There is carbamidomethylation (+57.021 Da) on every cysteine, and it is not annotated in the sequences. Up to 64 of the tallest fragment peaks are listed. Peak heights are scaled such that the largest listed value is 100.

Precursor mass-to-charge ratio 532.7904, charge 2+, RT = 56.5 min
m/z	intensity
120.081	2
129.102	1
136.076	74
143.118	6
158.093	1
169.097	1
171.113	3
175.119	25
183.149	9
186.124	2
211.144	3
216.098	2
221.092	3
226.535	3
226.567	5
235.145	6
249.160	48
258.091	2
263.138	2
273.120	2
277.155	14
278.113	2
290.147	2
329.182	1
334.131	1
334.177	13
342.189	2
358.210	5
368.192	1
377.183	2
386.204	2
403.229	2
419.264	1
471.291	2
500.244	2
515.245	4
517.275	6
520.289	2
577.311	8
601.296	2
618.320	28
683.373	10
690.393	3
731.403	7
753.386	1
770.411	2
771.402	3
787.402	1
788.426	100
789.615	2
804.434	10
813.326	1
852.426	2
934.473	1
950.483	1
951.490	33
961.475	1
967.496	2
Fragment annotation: 788.426 -> y7; 136.076 -> imm. Y; 249.160 -> a2; 951.490 -> y8; 618.320 -> y5; 175.119 -> y1; 277.155 -> b2; 334.177 -> b3; 731.403 -> y6; 517.275 -> y4; 143.118 -> internal-GI-CO; 771.402 -> y7-NH3; 221.092 -> internal-YG; 171.113 -> internal-GI; 386.204 -> y3-NH3; 770.411 -> y7-H2O; 290.147 -> y2; 500.244 -> y4-NH3; 403.229 -> y3; 601.296 -> y5-NH3; 273.120 -> y2-NH3; 216.098 -> internal-TN; 158.093 -> y1-NH3; 329.182 -> internal-ITN
Possible identities:
* IYGITNLDR (firm, 99%)
Elemental formula: C47H77N13O15; Share of listed intensity explained: 79%; Backbone bonds with an ion: 8 of 8; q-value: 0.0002; Protein: PLP-dependent aminotransferase family protein (CBS1_01045, A0ABX5QUP2); Neutral mass: 1063.566 Da
Another precursor seems to contribute: VYNLGPTFR/2 at m/z 533.79, with 263.138 -> b2; 377.183 -> b3; 520.289 -> y4; 577.311 -> y5; 690.393 -> y6; 804.434 -> y7; 967.496 -> y8

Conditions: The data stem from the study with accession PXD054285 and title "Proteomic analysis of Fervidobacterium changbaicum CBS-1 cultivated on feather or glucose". The specimen is from Fervidobacterium changbaicum. Sample conditions: strain: CBS-1; genome: CP026721. Protease used: trypsin. The mass spectrometer used for acquisition was Orbitrap Exploris 480.